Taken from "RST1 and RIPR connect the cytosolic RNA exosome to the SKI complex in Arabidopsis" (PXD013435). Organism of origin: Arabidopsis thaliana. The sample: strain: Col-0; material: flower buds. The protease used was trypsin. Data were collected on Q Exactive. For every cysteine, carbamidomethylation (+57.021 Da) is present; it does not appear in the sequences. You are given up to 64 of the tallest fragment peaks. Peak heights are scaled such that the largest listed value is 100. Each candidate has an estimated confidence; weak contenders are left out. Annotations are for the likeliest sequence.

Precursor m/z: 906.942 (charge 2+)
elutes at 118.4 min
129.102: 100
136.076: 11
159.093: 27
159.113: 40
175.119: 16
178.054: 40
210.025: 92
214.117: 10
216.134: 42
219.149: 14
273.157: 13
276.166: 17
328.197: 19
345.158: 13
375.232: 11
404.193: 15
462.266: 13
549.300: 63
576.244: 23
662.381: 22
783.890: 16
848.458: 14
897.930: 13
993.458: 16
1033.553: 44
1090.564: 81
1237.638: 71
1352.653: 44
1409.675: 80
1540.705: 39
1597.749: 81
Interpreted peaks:
ion	m/z
y1 +R	175.119
y2 +T	276.166
y3 +V	375.232
y4 +S	462.266
y5 +S	549.300
y6 +L	662.381
y7 +W	848.458
y9 +GQ	1033.553
y10 +G	1090.564
y11 +F	1237.638
y12 +D	1352.653
y13 +G	1409.675
y14 +M	1540.705
y15 +G	1597.749
b2 +SK	216.134
b3 +G	273.157
b4 +M	404.193
b6 +GD	576.244
parent-H2O++	897.930
imm(W)	159.093
Match: SKGMGDFGGQWLSSVTR, 0.99
Mods: none | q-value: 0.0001 | Neutral mass: 1811.869 Da | Order taken from the database: S1-K2, G9-Q10